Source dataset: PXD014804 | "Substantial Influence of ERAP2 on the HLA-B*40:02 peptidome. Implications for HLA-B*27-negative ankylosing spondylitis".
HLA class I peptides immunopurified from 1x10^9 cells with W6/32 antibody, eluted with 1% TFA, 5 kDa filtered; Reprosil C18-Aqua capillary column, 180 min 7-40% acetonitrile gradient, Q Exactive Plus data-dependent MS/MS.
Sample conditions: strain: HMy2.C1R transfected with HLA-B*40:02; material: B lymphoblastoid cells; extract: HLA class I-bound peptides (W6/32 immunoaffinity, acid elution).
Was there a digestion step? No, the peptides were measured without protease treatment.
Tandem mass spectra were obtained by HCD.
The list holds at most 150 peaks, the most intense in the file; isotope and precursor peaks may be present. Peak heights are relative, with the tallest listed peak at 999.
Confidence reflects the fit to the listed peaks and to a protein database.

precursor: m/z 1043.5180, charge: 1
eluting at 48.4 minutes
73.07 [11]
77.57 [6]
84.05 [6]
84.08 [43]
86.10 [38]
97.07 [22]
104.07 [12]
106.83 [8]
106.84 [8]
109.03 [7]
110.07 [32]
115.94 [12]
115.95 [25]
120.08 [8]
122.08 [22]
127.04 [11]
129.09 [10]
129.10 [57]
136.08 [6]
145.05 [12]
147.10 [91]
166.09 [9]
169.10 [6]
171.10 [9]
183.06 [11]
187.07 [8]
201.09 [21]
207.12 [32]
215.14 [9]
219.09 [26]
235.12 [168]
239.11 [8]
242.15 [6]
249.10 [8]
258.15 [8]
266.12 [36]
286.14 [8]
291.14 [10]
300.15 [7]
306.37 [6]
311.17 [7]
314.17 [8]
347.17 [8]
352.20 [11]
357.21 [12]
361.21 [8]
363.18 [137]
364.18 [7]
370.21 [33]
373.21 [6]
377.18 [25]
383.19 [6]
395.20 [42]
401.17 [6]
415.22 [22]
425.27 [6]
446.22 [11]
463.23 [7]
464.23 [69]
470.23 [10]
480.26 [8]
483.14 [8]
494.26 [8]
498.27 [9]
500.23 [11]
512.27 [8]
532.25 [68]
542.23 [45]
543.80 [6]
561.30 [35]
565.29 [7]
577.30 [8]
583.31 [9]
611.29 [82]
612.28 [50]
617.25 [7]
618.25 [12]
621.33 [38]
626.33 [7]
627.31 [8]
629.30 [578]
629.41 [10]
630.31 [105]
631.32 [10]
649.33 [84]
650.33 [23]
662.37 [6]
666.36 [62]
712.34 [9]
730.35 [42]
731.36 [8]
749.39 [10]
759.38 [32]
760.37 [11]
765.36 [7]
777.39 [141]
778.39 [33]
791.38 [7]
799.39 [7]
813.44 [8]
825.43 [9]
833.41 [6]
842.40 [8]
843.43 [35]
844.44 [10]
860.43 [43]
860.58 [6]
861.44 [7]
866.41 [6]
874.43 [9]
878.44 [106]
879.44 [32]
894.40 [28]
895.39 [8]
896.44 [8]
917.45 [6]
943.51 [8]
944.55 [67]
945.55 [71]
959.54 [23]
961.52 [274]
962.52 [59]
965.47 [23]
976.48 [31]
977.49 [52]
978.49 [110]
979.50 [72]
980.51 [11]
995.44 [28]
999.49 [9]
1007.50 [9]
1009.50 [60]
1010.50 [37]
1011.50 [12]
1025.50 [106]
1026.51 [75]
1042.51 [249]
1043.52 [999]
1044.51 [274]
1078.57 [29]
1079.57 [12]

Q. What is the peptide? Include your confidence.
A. AELTPHQTF [almost certain]

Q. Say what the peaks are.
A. 1043.52 (precursor+), 629.30 (y5+), 235.12 (internal PH), 777.39 (b7+), 363.18 (internal PHQ), 878.44 (b8+), 1025.50 (precursor-H2O+), 630.31 (y5+ iso1), 649.33 (b6+), 611.29 (y5-H2O+), 1026.51 (precursor-H2O+ iso1), 464.23 (internal TPHQ), 532.25 (y4+), 612.28 (y5-NH3+), 860.43 (b8-H2O+), 395.20 (y3+), 730.35 (y6+), 86.10 (immonium L/I), 621.33 (a6+), 266.12 (internal HQ), 843.43 (y7+), 778.39 (b7+ iso1), 759.38 (b7-H2O+), 207.12 (internal PH-CO), 879.44 (b8+ iso1), 110.07 (immonium H), 377.18 (y3-H2O+), 650.33 (b6+ iso1), 415.22 (b4+), 201.09 (b2+), 760.37 (b7-NH3+), 631.32 (b6-H2O+), 749.39 (a7+), 166.09 (y1+), 215.14 (internal LT), 712.34 (y6-H2O+), 825.43 (y7-H2O+), 314.17 (b3+), 120.08 (immonium F), 494.26 (b5-H2O+), 512.27 (b5+), 861.44 (b8-H2O+ iso1), 364.18 (internal PHQ iso1), 84.05 (immonium E-H2O)

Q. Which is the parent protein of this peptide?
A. Dolichyl-diphosphooligosaccharide--protein glycosyltransferase subunit 2 (RPN2, P04844), residues 427 to 435.